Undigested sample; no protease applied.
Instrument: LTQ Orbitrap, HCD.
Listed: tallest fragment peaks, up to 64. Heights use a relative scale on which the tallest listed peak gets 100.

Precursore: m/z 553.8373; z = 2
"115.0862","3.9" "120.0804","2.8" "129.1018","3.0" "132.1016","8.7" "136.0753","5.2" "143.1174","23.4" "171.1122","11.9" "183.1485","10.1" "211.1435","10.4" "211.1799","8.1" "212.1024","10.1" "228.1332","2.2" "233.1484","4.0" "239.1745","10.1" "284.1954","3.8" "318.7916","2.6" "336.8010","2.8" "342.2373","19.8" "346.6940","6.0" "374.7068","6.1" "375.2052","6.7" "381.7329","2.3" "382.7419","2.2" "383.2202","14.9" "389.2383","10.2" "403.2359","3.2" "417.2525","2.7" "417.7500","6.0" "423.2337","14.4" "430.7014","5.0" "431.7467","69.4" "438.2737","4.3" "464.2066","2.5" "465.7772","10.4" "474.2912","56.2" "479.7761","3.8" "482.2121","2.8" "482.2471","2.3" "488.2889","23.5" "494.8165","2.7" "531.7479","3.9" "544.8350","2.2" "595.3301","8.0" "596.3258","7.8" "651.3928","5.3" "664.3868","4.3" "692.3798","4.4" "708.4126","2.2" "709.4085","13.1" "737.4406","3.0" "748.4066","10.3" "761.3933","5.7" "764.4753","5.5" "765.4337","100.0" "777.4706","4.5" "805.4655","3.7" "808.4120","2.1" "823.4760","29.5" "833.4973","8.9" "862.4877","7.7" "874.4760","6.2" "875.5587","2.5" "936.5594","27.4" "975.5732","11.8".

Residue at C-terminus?
Leucine or isoleucine (L/I)

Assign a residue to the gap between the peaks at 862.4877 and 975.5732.
The observed gap, 113.0855, agrees with the residue mass of leucine or isoleucine (L/I), 113.0841.

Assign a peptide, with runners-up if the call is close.
1. GLLNRPNPLL, 99%

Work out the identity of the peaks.
132.1016: y1+ | 143.1174: a2+ | 171.1122: b2+ | 183.1485: int. PL-CO | 211.1435: int. PL | 212.1024: int. PN | 228.1332: int. LN | 284.1954: b3+ | 342.2373: y3+ | 374.7068: b7-NH3++ | 383.2202: b7++ | 423.2337: b8-NH3++ | 431.7467: b8++ | 479.7761: b9-NH3++ | 482.2471: int. NRPN | 488.2889: b9++ | 544.8350: precursor-H2O++ | 651.3928: b6+ | 737.4406: a7+ | 748.4066: b7-NH3+ | 765.4337: b7+ | 823.4760: y7+ | 862.4877: b8+ | 936.5594: y8+ | 975.5732: b9+

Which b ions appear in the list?
b2, b3, b6, b7, b8 and b9.